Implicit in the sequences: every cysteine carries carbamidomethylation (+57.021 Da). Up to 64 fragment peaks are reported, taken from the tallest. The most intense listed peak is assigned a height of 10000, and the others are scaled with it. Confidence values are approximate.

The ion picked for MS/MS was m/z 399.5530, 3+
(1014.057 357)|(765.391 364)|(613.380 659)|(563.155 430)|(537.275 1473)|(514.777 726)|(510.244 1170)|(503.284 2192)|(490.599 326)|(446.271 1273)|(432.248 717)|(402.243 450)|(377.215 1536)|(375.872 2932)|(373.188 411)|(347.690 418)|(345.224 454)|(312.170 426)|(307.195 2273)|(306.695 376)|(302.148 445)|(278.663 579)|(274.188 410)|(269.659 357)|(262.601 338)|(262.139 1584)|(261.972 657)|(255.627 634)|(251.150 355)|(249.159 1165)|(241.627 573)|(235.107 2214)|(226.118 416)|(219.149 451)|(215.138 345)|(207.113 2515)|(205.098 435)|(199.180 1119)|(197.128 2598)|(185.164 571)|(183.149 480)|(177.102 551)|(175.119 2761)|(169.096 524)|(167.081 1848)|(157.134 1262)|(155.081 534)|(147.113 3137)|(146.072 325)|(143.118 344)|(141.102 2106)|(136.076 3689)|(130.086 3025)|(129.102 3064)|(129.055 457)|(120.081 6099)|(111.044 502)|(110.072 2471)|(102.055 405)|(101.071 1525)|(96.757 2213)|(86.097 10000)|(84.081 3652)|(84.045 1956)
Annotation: 147.113 (y1+ +K); 262.139 (y2+ +D); 432.248 (y4+ +AV); 503.284 (y5+ +A); 377.215 (y7++ +HL); 514.777 (y10++ +GFA); 375.872 (y11+++ +P); 169.096 (b2+ +AP); 226.118 (b3+ +G); 373.188 (b4+ +F); 347.690 (b7++ +AHL); 765.391 (b8+ +A); 129.102 (y1-H2O+); 130.086 (y1-NH3+); 141.102 (a2+); 302.148 (int PGF); 510.244 (int PGFAH); 84.081 (immonium K-NH3); 86.097 (immonium L/I); 110.072 (immonium H); 120.081 (immonium F)
Candidates, best first:
1. APGFAHLAAVDK: very high, 99%
Mods: none
Monoisotopic mass: 1195.6350 Da
Share of listed intensity explained: 52%
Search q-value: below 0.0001
Protein match: Complex I-49kD (TRIADDRAFT_49563, B3RIW6)
Location: 381-392
Measured neutral mass: 1195.637 Da
Order taken from the database: H6-L7, A9-V10

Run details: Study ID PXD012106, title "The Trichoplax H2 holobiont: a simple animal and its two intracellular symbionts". The sample comes from Trichoplax sp. H2. Conditions of this sample: material: whole animals. Digestion protease: trypsin. Tandem mass spectra were obtained on Q Exactive by means of HCD fragmentation.